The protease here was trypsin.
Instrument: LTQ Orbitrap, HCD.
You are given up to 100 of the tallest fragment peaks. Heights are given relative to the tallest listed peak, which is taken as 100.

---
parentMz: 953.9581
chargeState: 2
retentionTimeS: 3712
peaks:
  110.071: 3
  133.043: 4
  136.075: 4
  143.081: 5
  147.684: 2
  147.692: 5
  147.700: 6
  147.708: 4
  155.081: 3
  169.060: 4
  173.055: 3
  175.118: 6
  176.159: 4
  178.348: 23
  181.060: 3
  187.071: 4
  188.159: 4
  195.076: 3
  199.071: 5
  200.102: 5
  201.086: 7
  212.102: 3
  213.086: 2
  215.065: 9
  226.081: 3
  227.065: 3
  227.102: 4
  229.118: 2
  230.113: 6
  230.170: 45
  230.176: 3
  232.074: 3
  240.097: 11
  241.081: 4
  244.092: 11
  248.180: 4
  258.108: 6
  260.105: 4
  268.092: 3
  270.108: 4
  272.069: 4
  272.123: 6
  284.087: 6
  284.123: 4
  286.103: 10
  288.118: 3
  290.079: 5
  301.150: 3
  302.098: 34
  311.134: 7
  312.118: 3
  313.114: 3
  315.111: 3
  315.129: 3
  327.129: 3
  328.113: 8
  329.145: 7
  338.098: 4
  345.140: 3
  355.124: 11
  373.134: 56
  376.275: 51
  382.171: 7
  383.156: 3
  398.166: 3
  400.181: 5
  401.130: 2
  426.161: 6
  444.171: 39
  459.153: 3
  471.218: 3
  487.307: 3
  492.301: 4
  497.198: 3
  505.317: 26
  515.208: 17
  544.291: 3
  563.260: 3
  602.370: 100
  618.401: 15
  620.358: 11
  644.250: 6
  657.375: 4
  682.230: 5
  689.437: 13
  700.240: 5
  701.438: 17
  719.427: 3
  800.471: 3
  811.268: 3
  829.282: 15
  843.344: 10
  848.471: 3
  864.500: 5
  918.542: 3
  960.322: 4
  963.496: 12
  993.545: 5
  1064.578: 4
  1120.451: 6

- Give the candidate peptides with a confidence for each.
  [+42.0106]-SGDAAAEQAAEYVPEK[+229.1629]
How sure: probable

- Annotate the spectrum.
  136.075 immonium Y | 143.081 internal-AA | 169.060 b(2)-H2O | 173.055 internal-GD | 187.071 b(2) | 200.102 internal-QA | 201.086 internal-AE | 227.102 internal-PE | 230.113 internal-EQ-CO | 230.170 intact tag | 240.097 internal-EQ-H2O | 244.092 internal-GDA | 258.108 internal-EQ | 272.123 internal-AAE | 284.087 b(3)-H2O | 302.098 b(3) | 311.134 internal-AEQ-H2O | 315.129 internal-GDAA | 329.145 internal-AEQ | 345.140 a(4) | 355.124 b(4)-H2O | 373.134 b(4) | 376.275 y(1) | 400.181 internal-AAEQ | 426.161 b(5)-H2O | 444.171 b(5) | 487.307 y(2)-H2O | 497.198 b(6)-H2O | 505.317 y(2) | 515.208 b(6) | 602.370 y(3) | 644.250 b(7) | 701.438 y(4) | 843.344 b(9) | 864.500 y(5) | 993.545 y(6) | 1064.578 y(7)

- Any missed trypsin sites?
  The peptide contains none.

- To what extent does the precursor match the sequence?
  Theory gives m/z 953.9652; the error is then -7.5 ppm.